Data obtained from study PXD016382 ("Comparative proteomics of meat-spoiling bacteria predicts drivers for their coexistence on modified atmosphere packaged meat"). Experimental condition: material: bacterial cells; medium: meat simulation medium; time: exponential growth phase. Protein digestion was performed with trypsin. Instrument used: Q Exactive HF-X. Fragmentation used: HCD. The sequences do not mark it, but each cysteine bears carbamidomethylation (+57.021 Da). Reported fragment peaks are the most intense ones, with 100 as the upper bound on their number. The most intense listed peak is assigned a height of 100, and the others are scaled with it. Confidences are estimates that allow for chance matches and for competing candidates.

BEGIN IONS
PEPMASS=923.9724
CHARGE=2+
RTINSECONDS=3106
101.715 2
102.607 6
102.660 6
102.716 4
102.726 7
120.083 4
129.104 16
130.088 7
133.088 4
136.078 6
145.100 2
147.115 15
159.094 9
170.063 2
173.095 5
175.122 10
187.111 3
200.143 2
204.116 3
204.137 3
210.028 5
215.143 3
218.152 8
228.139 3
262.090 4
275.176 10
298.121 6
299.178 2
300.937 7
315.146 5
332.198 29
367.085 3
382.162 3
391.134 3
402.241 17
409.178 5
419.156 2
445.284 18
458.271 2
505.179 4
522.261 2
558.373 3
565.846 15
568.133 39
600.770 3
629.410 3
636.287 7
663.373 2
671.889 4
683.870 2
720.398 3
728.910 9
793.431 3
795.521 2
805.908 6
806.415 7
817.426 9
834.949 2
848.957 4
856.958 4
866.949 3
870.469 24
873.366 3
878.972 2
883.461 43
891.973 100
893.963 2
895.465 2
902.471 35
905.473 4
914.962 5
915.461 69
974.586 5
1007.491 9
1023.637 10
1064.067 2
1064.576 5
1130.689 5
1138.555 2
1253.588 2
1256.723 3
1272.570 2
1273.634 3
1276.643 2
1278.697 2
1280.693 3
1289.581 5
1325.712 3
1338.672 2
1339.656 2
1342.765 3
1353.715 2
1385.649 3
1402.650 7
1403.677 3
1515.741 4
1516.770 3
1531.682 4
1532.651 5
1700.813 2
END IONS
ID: [+43.0058]-AM[+15.9949]ENPDRPFTAIIGGAK (prob. 85%)
PTMs: carbamylation on the N-terminus and oxidation on M2
Elemental formula: C79H127N23O26S
Calculated monoisotopic mass: 1845.9043 Da
Intensity explained: 51%
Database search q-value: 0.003
From protein: Phosphoglycerate kinase (pgk, A0A1D2KJJ8)
Taxon: Brochothrix thermosphacta
Stretches of unproven order: P5-D6, P8-T10
Assignments: 120.083: immonium F; 129.104: y1-H2O; 130.088: y1-NH3; 147.115: y1; 200.143: y2-H2O; 218.152: y2; 228.139: int IGG; 262.090: b2; 275.176: y3; 299.178: int IGGA; 332.198: y4; 391.134: b3; 445.284: y5; 505.179: b4; 558.373: y6; 565.846: y11++; 600.770: b10-H2O++; 629.410: y7; 636.287: b11-H2O++; 663.373: y13-NH3++; 671.889: y13++; 720.398: y14-NH3++; 728.910: y14++; 793.431: y15++; 834.949: y16-CH4SO++; 866.949: y16++; 873.366: b7; 891.973: prec-CH4SO++; 914.962: prec-H2O++; 915.461: prec-NH3++; 974.586: y10; 1130.689: y11; 1289.581: b11; 1338.672: b12-CH4SO; 1342.765: y13; 1385.649: b12-NH3; 1402.650: b12; 1515.741: b13; 1700.813: b16